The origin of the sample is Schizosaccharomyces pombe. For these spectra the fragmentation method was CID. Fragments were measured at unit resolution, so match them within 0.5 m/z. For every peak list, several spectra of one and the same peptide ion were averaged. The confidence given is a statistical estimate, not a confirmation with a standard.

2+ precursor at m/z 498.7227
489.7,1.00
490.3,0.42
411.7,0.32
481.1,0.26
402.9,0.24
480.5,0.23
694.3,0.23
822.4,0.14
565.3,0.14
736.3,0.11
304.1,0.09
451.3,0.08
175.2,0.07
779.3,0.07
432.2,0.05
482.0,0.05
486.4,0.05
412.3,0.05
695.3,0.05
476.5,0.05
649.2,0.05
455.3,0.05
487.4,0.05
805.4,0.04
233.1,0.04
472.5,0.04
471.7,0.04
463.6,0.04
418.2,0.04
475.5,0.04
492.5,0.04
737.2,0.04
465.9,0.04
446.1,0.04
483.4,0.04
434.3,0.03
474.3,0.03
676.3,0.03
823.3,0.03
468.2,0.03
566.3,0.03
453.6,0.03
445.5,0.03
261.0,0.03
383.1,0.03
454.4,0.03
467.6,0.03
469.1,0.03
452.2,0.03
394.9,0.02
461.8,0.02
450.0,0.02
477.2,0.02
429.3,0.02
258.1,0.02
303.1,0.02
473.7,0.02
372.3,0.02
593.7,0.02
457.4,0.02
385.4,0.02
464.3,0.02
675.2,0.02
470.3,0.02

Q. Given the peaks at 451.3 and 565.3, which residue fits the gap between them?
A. The separation is 114.0, consistent with asparagine (N) at residue mass 114.0.

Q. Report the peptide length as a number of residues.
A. It has 8 residues.

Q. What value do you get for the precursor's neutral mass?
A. 995.431 Da, where the mass equals 2 times (m/z − 1.00728).

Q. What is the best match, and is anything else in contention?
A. SSQENFER (99%)

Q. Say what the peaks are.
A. b3 303.1; y2 304.1; y6-H2O 2+ 402.9; y6 2+ 411.7; b4 432.2; y3 451.3; y3 M+1 452.2; precursor-H2O 2+ 489.7; y4 565.3; y4 M+1 566.3; b6-H2O 675.2; y5 694.3; y5 M+1 695.3; y6 or b7 822.4

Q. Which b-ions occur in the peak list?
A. b3 and b4.

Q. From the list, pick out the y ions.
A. y2, y3, y4, y5 and y6.